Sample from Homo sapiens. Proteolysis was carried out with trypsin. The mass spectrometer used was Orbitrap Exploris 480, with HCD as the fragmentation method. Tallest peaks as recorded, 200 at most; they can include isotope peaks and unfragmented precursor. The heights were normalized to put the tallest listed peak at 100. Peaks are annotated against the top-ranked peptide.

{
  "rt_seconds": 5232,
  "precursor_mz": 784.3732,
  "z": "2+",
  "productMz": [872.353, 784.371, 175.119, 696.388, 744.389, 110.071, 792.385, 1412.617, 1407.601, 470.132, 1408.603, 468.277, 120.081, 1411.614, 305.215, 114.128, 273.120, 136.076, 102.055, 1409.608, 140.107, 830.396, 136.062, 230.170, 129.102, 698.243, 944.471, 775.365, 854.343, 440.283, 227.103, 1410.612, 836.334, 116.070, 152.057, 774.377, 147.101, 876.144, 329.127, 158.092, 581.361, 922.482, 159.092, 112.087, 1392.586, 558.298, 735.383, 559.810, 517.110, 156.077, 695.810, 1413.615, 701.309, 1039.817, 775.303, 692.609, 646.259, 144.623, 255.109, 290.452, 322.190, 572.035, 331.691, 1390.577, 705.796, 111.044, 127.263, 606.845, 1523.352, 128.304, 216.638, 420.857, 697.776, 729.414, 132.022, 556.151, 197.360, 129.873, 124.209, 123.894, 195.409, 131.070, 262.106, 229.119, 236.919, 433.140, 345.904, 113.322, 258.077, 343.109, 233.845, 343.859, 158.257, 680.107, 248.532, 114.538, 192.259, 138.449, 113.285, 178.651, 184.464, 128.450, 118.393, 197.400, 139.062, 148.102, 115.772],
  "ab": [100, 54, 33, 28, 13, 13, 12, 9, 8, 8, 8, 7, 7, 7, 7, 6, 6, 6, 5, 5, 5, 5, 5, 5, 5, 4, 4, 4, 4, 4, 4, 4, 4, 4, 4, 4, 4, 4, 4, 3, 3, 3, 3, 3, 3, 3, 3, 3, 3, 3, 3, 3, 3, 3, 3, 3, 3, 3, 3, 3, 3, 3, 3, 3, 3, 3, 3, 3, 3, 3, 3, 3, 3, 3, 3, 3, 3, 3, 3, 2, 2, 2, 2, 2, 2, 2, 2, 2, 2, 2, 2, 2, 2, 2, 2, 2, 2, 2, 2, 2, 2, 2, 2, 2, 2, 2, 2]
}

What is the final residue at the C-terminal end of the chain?
Arginine, i.e. R.

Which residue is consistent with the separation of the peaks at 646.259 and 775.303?
Observed 129.044, residue mass 129.043, matched to glutamate (E).

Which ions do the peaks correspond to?
872.353 y6, 784.371 p²⁺, 175.119 y1, 696.388 b3, 470.132 int PEY(ph), 468.277 b1, 305.215 tag ion, 273.120 y2-NH3, 136.076 imm. Y, 102.055 imm. E, 698.243 int PEY(ph)ID, 775.365 p-H2O²⁺, 854.343 y6-H2O, 440.283 a1, 227.103 int PE, 158.092 y1-NH3, 581.361 b2, 922.482 b5, 112.087 imm. R-NH3, 735.383 p-H3PO4²⁺, 775.303 y5, 646.259 y4, 229.119 int LD

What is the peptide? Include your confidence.
(tmtpro)-YLDPEY(ph)IDR
Confidence: 99%
Competing matches: none

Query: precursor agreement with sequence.
Using the theoretical m/z of 784.3719, one obtains an error of +1.7 ppm.

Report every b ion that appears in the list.
b1, b2, b3 and b5.

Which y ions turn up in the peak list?
y1, y4, y5 and y6.